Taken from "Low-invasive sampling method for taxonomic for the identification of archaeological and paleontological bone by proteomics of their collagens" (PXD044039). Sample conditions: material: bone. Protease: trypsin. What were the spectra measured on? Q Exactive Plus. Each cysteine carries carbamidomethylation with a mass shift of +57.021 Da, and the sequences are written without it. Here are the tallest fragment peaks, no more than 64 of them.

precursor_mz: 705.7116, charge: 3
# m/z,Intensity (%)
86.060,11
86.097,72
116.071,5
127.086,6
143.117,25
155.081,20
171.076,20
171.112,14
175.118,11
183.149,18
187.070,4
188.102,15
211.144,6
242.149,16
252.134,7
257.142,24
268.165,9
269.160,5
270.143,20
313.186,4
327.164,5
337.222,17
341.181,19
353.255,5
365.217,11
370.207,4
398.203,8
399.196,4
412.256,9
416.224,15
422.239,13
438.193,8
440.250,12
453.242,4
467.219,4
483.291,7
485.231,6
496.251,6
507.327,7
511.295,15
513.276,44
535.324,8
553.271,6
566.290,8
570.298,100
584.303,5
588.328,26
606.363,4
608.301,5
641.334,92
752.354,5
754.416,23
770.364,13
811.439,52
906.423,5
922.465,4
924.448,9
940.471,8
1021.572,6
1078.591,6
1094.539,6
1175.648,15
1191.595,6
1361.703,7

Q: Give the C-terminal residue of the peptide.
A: Residue: arginine (R).

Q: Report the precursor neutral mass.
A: 2114.113 Da = 3 × (m/z − 1.00728).

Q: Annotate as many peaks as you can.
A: 175.118 y1 +R, 641.334 y7, 1021.572 y11, 1078.591 y12 +G, 1175.648 y13 +P, 588.328 y13(2+), 171.112 b2 +GL, 268.165 b3 +P, 940.471 b11, 1094.539 b13 +PG, 1191.595 b14 +P, 1361.703 b16 +LG, 922.465 b11-18, 143.117 a2, 127.086 internal PG-28, 155.081 internal PG, 183.149 internal LP-28, 187.070 internal GE, 211.144 internal LP, 252.134 internal PGP, 341.181 internal PGVS, 365.217 internal PGPL, 398.203 internal PGVSG, 422.239 internal PGPLG, 485.231 internal PGVSGS, 535.324 internal PGPLGI, 86.097 imm(L/I)

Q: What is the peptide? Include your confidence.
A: GLPGVSGSVGEPGPLGISGPPGAR
Match probability: 0.99

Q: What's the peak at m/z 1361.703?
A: The peak at m/z 1361.703 belongs to b16, i.e. the first 16 residues (GLPGVSGSVGEPGPLG), charge 1+.

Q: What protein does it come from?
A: Collagen type I alpha 2 chain (COL1A2, A0A452S4C6, Ursus americanus), residues 760 to 783 (shared; other genes: 1).